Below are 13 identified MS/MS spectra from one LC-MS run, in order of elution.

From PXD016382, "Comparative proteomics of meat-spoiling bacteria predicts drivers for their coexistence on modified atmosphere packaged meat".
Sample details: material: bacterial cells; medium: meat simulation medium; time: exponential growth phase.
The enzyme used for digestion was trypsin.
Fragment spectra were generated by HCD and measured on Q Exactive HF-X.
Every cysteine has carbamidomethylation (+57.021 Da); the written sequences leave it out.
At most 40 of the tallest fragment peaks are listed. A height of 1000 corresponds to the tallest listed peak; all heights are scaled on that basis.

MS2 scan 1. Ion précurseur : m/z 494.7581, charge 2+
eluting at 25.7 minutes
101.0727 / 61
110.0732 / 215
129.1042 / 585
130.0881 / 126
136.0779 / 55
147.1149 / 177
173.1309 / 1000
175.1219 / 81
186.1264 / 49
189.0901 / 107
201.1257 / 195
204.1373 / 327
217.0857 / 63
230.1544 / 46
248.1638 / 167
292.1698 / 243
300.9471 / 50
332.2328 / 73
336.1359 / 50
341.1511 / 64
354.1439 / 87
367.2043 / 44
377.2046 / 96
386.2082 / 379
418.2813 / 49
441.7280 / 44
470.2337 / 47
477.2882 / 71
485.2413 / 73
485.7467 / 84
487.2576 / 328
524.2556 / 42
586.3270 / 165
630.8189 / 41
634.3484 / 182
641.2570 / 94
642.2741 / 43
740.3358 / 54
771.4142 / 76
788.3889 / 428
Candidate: TVSDVPNEK [very strong, 99%]
Calculated mass: 987.4873 Da
Precursor mass error: +14.5 ppm
Cleavages seen: 4 of 8
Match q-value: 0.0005
Neutral mass: 987.502 Da
Fragment matches: 129.1042 y1-H2O; 130.0881 y1-NH3; 147.1149 y1; 173.1309 a2; 201.1257 b2; 341.1511 PNE internal; 470.2337 y4-NH3; 485.7467 parent-H2O++; 487.2576 y4; 586.3270 y5; 788.3889 y7

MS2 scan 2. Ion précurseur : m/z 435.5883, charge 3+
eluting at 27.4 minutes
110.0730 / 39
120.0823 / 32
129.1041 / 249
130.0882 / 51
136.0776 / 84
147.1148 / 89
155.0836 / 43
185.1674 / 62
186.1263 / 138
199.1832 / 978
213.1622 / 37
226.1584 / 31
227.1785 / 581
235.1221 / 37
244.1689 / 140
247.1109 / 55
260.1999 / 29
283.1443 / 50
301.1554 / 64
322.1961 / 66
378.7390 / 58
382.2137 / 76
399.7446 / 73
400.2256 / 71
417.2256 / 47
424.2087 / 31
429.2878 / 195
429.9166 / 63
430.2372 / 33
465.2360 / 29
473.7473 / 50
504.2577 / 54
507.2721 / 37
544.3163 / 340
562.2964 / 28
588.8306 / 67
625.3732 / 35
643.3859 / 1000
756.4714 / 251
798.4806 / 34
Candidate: KGPSHPENVVLK [strong, 90%]
Calculated mass: 1303.7248 Da
Precursor mass error: +14.0 ppm
Cleavages seen: 7 of 11
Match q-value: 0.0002
Neutral mass: 1303.743 Da
Fragment matches: 110.0730 imm. H; 129.1041 y1-H2O; 130.0882 y1-NH3; 147.1148 y1; 186.1263 b2; 260.1999 y2; 399.7446 y7++; 424.2087 b8++; 429.9166 parent-NH3+++; 465.2360 b9-NH3++; 473.7473 b9++; 507.2721 b5; 588.8306 y11++; 798.4806 y7
Probably co-isolated: ILVDGKPK/2 at m/z 435.28, with 227.1785 b2; 244.1689 y2; 429.2878 y4; 544.3163 y5; 643.3859 y6; 756.4714 y7

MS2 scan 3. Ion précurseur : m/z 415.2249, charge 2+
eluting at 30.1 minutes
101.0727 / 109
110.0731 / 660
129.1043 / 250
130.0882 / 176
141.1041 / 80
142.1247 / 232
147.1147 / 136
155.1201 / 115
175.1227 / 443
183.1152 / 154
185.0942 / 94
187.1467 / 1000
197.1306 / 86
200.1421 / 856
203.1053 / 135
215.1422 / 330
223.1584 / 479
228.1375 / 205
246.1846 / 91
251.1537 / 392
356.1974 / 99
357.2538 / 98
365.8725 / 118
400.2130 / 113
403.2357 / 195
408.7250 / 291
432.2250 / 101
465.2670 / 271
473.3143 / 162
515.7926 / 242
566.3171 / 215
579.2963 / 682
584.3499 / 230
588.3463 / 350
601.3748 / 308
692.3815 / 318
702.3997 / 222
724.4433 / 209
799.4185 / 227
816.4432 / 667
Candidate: HLFGAER [very strong, 98%]
Calculated mass: 828.4242 Da
Precursor mass error: +13.3 ppm
Cleavages seen: 3 of 6
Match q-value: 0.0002
Neutral mass: 828.435 Da
Fragment matches: 110.0731 imm. H; 223.1584 a2; 251.1537 b2; 432.2250 y4; 579.2963 y5; 692.3815 y6

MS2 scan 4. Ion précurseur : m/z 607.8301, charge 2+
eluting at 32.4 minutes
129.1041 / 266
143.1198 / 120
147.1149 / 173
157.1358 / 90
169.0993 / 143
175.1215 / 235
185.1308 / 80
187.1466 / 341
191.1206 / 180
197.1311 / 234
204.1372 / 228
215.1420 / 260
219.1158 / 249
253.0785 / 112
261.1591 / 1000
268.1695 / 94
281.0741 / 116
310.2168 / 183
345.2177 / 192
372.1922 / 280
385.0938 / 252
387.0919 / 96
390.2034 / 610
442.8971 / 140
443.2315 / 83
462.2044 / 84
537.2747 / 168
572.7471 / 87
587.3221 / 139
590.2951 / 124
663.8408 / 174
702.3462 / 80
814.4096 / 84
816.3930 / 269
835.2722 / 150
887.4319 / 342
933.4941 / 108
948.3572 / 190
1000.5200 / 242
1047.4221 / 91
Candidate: ITLANDGNAPTK [very strong, 99%]
Calculated mass: 1213.6303 Da
Precursor mass error: +12.7 ppm
Cleavages seen: 7 of 11
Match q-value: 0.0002
Neutral mass: 1213.646 Da
Fragment matches: 129.1041 y1-H2O; 147.1149 y1; 187.1466 a2; 197.1311 b2-H2O; 215.1420 b2; 310.2168 b3-H2O; 345.2177 y3; 587.3221 y6; 702.3462 y7; 816.3930 y8; 887.4319 y9; 1000.5200 y10

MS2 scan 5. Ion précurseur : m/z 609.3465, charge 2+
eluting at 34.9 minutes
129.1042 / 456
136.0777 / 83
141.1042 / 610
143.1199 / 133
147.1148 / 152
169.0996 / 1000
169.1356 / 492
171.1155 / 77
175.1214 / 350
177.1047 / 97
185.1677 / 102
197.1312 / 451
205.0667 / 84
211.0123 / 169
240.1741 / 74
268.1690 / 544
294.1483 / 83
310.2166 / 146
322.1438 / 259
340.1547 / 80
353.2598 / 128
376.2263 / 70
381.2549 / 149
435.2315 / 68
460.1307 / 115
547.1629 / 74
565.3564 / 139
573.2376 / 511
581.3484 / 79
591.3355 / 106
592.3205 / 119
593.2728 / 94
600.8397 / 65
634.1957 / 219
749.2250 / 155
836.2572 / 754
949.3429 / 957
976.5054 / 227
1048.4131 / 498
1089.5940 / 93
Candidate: KIDSDALVASAK [strong, 90%]
Calculated mass: 1216.6663 Da
Precursor mass error: +10.0 ppm
Cleavages seen: 4 of 11
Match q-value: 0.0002
Neutral mass: 1216.678 Da
Fragment matches: 147.1148 y1; 376.2263 y4; 976.5054 y10; 1089.5940 y11

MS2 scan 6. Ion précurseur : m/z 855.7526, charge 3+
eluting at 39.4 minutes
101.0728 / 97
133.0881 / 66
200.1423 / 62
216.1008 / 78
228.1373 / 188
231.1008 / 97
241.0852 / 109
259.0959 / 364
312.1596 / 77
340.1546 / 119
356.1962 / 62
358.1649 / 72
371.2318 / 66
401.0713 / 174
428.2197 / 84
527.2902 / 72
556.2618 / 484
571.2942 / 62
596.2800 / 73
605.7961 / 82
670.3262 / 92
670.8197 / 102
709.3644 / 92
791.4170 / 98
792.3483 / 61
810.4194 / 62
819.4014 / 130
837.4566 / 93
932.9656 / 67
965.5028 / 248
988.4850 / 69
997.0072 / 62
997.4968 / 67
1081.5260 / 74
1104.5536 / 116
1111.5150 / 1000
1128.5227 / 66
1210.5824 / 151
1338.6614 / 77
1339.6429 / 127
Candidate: EEVSQQNIAEVQVPEANHSEAEK [strong, 90%]
Calculated mass: 2564.1991 Da
Precursor mass error: +14.4 ppm
Cleavages seen: 7 of 22
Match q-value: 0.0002
Neutral mass: 2564.236 Da
Fragment matches: 101.0728 imm. Q; 200.1423 NI-CO internal; 216.1008 SQ internal; 228.1373 NI internal; 231.1008 a2; 241.0852 b2-H2O; 259.0959 b2; 340.1546 b3-H2O; 356.1962 QNI internal; 358.1649 b3; 428.2197 NIAE internal; 556.2618 y10++; 605.7961 y11++; 819.4014 y15++; 932.9656 y17++; 988.4850 y18-NH3++; 1111.5150 y10; 1128.5227 b10; 1210.5824 y11

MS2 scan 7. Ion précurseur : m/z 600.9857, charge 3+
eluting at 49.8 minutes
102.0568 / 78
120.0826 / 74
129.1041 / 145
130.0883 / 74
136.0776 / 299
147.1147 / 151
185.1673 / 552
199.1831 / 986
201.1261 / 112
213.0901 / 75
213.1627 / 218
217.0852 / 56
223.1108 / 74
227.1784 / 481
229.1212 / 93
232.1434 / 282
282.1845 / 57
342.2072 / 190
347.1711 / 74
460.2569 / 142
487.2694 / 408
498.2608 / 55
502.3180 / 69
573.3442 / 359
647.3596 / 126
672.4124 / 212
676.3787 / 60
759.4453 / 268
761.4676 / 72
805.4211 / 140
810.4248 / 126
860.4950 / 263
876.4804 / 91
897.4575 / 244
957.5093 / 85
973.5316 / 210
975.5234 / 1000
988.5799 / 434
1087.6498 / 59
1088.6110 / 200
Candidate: FKESLAEVSYNTWVK [strong, 90%]
Calculated mass: 1799.9094 Da
Precursor mass error: +14.3 ppm
Cleavages seen: 6 of 14
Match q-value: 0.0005
Neutral mass: 1799.935 Da
Fragment matches: 102.0568 imm. E; 120.0826 imm. F; 129.1041 y1-H2O; 130.0883 y1-NH3; 136.0776 imm. Y; 147.1147 y1; 647.3596 y5; 676.3787 b6; 805.4211 b7; 810.4248 y6; 897.4575 y7

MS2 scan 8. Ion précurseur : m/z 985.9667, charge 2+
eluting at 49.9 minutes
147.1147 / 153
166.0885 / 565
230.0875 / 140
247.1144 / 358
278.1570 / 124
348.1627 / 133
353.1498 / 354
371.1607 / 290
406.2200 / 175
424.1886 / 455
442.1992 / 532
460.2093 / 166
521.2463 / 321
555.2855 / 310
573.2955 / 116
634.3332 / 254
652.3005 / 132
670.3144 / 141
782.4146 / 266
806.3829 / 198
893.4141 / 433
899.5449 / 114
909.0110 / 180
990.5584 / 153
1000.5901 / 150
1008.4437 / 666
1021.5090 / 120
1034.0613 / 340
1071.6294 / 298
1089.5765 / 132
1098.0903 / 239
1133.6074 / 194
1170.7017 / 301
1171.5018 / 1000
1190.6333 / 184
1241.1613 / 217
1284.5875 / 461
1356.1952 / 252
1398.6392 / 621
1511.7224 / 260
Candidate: ETGTALNLYDSGDIDQMK [very strong, 99%]
Calculated mass: 1969.8939 Da
Precursor mass error: +12.7 ppm
Cleavages seen: 12 of 17
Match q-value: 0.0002
Neutral mass: 1969.919 Da
Fragment matches: 147.1147 y1; 278.1570 y2; 371.1607 b4-H2O; 406.2200 y3; 442.1992 b5-H2O; 460.2093 b5; 521.2463 y4; 555.2855 b6-H2O; 573.2955 b6; 634.3332 y5; 670.3144 b7-NH3; 782.4146 b8-H2O; 806.3829 y7; 893.4141 y8; 1008.4437 y9; 1171.5018 y10; 1284.5875 y11; 1398.6392 y12; 1511.7224 y13
Probably co-isolated: VM[+15.9949]TETNAQSYSFNNAIVATGSRPIEIK/3 at m/z 986.51, with 247.1144 b2; 348.1627 b3; 899.5449 y8; 1000.5901 y9; 1071.6294 y10; 1170.7017 y11

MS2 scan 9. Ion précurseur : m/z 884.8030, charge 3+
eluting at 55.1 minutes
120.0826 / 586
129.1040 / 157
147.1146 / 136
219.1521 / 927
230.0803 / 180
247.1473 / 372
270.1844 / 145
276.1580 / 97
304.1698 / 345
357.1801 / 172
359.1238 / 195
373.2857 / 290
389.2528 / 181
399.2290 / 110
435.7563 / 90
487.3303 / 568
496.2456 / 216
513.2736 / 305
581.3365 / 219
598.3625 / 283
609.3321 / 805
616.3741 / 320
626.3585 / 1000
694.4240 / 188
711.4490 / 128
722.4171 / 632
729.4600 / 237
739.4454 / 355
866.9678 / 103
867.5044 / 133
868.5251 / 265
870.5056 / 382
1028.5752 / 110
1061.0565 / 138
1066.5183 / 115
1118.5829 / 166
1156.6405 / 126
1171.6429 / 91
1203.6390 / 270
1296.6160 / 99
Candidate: FVGLDGAM[+15.9949]IGIDKYGASAPGDIVIEK [strong, 90%]
Calculated mass: 2651.3517 Da
Precursor mass error: +13.4 ppm
Cleavages seen: 10 of 25
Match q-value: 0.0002
Neutral mass: 2651.387 Da
Fragment matches: 120.0826 imm. F; 129.1040 y1-H2O; 147.1146 y1; 219.1521 a2; 247.1473 b2; 270.1844 VGL internal; 276.1580 y2; 304.1698 b3; 357.1801 LDGA internal; 399.2290 IGID internal; 435.7563 y8++; 866.9678 y17++; 870.5056 y8; 1028.5752 y10; 1061.0565 y21++; 1118.5829 y22++; 1156.6405 y12; 1203.6390 y24++

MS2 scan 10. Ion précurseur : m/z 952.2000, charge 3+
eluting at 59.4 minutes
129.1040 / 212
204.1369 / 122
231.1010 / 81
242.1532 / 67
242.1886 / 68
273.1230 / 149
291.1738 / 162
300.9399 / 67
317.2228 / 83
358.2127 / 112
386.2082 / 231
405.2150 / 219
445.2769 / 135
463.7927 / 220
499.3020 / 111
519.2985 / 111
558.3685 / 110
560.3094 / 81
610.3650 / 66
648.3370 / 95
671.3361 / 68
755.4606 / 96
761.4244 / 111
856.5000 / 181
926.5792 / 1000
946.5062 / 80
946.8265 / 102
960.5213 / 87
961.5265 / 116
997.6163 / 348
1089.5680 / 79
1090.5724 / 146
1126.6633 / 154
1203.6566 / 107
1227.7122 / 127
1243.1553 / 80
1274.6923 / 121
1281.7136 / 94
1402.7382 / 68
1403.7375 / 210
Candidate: LKLWDVTPITEETTTEAPGTIIQLGK [strong, 90%]
Calculated mass: 2853.5375 Da
Precursor mass error: +14.2 ppm
Cleavages seen: 11 of 25
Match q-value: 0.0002
Neutral mass: 2853.578 Da
Fragment matches: 129.1040 y1-H2O; 204.1369 y2; 231.1010 TE internal; 242.1532 IQ internal; 242.1886 b2; 317.2228 y3; 445.2769 y4; 463.7927 y9++; 558.3685 y5; 610.3650 PGTIIQ internal; 671.3361 PITEET internal; 755.4606 b6; 856.5000 b7; 926.5792 y9; 997.6163 y10; 1126.6633 y11; 1227.7122 y12
Probably co-isolated: ASNLIEALESQNLISGNK/2 at m/z 951.02, with 273.1230 b3; 386.2082 b4; 405.2150 y4; 960.5213 y9; 1089.5680 y10; 1402.7382 y13

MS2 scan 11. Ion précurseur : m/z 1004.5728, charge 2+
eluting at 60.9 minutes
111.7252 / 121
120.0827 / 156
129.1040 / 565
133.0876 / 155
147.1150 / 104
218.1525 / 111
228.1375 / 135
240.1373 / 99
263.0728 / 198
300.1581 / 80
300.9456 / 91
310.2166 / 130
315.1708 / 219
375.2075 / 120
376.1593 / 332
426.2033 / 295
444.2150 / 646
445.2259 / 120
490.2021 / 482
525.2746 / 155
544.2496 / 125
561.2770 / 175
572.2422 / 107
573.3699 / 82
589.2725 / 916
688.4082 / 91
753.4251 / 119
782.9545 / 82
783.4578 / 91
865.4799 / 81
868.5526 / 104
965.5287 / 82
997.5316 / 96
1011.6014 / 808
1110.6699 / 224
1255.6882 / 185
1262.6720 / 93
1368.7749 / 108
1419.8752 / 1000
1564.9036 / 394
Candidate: M[+15.9949]DLNVPLVVPQVNELALK [strong, 90%]
Calculated mass: 2007.1074 Da
Precursor mass error: +11.7 ppm
Cleavages seen: 8 of 17
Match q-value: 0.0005
Neutral mass: 2007.131 Da
Fragment matches: 129.1040 y1-H2O; 147.1150 y1; 228.1375 LN internal; 263.0728 b2; 310.2166 VPL internal; 376.1593 b3; 426.2033 b4-CH4SO; 490.2021 b4; 525.2746 b5-CH4SO; 561.2770 a5; 572.2422 b5-NH3; 573.3699 y5; 589.2725 b5; 1011.6014 y9; 1110.6699 y10; 1419.8752 y13

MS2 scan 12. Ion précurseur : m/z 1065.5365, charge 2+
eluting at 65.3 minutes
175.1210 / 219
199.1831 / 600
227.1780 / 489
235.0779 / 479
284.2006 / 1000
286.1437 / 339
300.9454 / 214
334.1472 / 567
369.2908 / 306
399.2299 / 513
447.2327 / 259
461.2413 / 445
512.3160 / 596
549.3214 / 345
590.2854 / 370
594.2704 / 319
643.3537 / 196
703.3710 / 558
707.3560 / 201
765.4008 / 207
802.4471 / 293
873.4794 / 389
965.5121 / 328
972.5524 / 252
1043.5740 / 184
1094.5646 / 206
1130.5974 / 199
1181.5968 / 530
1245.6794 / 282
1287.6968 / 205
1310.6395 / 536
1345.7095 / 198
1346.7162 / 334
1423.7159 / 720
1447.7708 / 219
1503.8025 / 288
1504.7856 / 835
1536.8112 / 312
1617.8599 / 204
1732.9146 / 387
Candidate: SM[+15.9949]VLM[+15.9949]ILESESLTDFLNR [very strong, 99%]
Calculated mass: 2129.0384 Da
Precursor mass error: +9.4 ppm
Cleavages seen: 12 of 17
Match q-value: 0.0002
Neutral mass: 2129.058 Da
Fragment matches: 175.1210 y1; 235.0779 b2; 334.1472 b3; 447.2327 b4; 549.3214 y4; 594.2704 b5; 643.3537 b6-CH4SO; 707.3560 b6; 765.4008 y6; 965.5121 y8; 1094.5646 y9; 1181.5968 y10; 1310.6395 y11; 1423.7159 y12; 1536.8112 y13
Probably co-isolated: IIGIDLGTTNSAVAVLEGGEAK/2 at m/z 1064.60, with 227.1780 b2; 284.2006 b3; 461.2413 y5; 512.3160 b5; 590.2854 y6; 703.3710 y7; 873.4794 y9; 972.5524 y10; 1345.7095 y14

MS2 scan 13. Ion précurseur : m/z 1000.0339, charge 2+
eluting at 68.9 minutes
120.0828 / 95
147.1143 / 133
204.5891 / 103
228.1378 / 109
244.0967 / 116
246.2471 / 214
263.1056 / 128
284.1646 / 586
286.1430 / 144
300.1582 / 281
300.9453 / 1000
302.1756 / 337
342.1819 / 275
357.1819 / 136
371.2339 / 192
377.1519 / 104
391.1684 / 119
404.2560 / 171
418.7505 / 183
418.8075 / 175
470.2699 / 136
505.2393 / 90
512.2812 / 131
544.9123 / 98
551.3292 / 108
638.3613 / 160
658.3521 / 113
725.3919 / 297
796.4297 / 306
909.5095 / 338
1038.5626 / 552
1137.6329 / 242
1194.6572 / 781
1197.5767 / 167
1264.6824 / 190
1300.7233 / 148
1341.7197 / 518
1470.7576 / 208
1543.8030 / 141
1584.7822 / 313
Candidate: STLLNEFGVEIASSFGSLK [very strong, 99%]
Calculated mass: 1998.0310 Da
Precursor mass error: +11.1 ppm
Cleavages seen: 13 of 18
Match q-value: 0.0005
Neutral mass: 1998.053 Da
Fragment matches: 120.0828 imm. F; 147.1143 y1; 228.1378 LN internal; 244.0967 NE internal; 284.1646 b3-H2O; 286.1430 GVE internal; 302.1756 b3; 357.1819 LNE internal; 391.1684 NEF internal; 404.2560 y4; 470.2699 LLNE internal; 512.2812 b5-NH3; 551.3292 y5; 638.3613 y6; 658.3521 b6; 725.3919 y7; 796.4297 y8; 909.5095 y9; 1038.5626 y10; 1137.6329 y11; 1194.6572 y12; 1341.7197 y13; 1470.7576 y14